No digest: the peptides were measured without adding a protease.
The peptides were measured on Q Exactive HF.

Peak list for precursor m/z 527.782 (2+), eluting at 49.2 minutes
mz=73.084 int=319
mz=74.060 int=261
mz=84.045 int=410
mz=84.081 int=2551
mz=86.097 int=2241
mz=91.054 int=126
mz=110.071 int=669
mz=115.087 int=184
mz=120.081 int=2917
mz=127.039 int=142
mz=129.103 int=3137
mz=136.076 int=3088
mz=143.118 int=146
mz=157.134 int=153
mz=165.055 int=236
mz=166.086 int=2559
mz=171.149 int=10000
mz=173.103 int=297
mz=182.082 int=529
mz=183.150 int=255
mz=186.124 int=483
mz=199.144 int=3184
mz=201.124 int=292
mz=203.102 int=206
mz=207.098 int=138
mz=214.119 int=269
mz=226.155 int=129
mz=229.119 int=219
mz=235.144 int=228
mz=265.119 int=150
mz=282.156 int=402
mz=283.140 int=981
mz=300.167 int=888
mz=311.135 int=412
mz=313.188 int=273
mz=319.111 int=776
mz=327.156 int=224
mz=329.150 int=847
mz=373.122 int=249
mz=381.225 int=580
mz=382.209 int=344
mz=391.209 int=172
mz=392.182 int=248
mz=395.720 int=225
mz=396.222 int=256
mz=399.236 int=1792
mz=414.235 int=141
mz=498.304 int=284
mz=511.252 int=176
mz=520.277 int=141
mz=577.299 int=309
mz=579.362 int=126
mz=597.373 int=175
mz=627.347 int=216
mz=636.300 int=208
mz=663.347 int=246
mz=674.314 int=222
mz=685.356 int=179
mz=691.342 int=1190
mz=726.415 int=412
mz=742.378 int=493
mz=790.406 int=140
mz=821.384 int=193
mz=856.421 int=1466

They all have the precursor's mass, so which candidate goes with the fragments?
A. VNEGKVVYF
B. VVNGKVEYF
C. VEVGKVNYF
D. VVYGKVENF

B fits best. Matching the b and y ions to the spectrum gives 5 for A, 10 for B, 4 for C and 3 for D.

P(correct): 99%
Fragment annotation:
84.045,immonium E-H2O
84.081,immonium K-NH3
120.081,immonium F
136.076,immonium Y
166.086,y1
171.149,a2
186.124,internal GK
199.144,b2
201.124,internal VE-CO
214.119,internal VN
229.119,internal VE
300.167,internal NGK
313.188,b3
329.150,y2
392.182,internal VEY
399.236,internal VNGK
414.235,internal GKVE
498.304,b5
520.277,internal KVEY
579.362,b6-H2O
597.373,b6
685.356,y5
726.415,b7
742.378,y6
856.421,y7